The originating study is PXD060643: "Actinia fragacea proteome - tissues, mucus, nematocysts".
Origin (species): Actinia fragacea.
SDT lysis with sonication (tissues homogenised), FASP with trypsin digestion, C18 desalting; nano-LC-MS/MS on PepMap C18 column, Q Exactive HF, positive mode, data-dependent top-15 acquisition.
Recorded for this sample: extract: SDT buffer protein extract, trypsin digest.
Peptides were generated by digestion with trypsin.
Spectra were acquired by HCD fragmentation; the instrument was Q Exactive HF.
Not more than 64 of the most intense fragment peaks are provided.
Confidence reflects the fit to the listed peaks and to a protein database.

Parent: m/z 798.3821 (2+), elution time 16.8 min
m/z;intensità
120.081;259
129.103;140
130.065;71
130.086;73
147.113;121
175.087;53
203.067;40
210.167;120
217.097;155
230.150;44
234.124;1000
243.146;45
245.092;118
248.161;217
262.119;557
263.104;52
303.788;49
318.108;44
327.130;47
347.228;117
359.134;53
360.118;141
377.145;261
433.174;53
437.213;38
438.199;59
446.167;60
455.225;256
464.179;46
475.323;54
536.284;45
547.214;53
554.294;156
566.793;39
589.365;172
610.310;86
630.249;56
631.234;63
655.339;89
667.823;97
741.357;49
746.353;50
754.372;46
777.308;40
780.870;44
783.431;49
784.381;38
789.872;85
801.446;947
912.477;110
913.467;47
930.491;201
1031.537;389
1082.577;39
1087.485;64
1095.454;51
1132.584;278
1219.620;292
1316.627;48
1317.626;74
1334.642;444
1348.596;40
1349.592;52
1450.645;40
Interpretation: no reliable match
Observed mass: 1594.750 Da